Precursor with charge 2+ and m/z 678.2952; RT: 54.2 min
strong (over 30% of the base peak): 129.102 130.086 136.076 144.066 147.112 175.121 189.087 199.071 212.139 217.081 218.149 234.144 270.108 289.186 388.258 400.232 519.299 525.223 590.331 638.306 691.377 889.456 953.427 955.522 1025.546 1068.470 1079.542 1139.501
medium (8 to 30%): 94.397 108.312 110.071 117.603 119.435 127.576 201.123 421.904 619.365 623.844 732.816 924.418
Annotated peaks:
- 147.112: y1
- 218.149: y2
- 289.186: y3
- 388.258: y4
- 519.299: y5
- 590.331: y6
- 691.377: y7
- 953.427: y9
- 1068.470: y10
- 1139.501: y11
- 217.081: b2
- 129.102: y1-H2O
- 130.086: y1-NH3
- 201.123: y2-NH3
- 199.071: b2-H2O
- 270.108: b3-H2O
- 189.087: a2
Match: DTADDM[Oxidation]TAMVAAK - 0.99
Formula: C53H90N14O23S2; Calculated mass: 1354.5745 Da; Intensity explained: 54%; Backbone bonds with an ion: 10 of 12; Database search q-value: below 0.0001; Order not shown by the fragments: D1-T2, D5-M6

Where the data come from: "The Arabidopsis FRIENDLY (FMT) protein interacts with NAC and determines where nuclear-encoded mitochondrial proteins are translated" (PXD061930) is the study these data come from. Sample: Arabidopsis thaliana. Conditions of this sample: material: seedlings; time: 8 days growth, 6 h biotin labelling; medium: liquid medium; extract: streptavidin-purified biotinylated proteins, on-bead trypsin digest. The protein sample was treated with trypsin for digestion. Note that the instrument was Q Exactive Plus.